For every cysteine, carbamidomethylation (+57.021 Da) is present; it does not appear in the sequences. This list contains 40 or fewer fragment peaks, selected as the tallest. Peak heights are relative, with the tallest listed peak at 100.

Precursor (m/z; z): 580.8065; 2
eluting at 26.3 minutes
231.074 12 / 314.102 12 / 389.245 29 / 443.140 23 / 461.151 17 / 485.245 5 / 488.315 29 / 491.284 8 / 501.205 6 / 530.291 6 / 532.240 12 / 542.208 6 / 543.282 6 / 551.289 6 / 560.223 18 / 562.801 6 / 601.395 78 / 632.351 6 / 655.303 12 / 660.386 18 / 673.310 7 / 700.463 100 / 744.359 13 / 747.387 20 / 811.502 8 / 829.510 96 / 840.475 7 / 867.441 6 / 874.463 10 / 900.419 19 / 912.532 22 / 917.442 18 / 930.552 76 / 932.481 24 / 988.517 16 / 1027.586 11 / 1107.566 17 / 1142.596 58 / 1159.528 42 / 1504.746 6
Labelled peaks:
- y3 +LEK, 389.245
- y4 +V, 488.315
- y5 +I, 601.395
- y6 +V, 700.463
- y7 +E, 829.510
- y8 +T, 930.552
- b4, 461.151
- b5 +V, 560.223
- b6 +I, 673.310
- y7-H2O, 811.502
- y8-H2O, 912.532
- y9-H2O, 1027.586
- b3-H2O, 314.102
- b4-H2O, 443.140
- b5-H2O, 542.208
- b6-H2O, 655.303
- b8-H2O, 867.441
Plausible peptides:
1. DDTEVIVLEK (prob. 0.99)
Modifications: none; Intensity explained: 62%; Bond coverage: 6 of 9; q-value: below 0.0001; Order not shown by the fragments: L8-K10

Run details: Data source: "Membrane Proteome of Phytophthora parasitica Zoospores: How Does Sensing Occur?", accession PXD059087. Sample organism: Phytophthora nicotianae. Conditions of this sample: material: zoospore flagella membrane fraction; time: zoospore stage; medium: V8 liquid medium, then 2% water agar for 7 days, zoospores released in water; extract: membrane-enriched (Mem-PER), SDS-PAGE gel band in-gel tryptic digest. The digesting enzyme was trypsin. These spectra were measured on timsTOF Pro.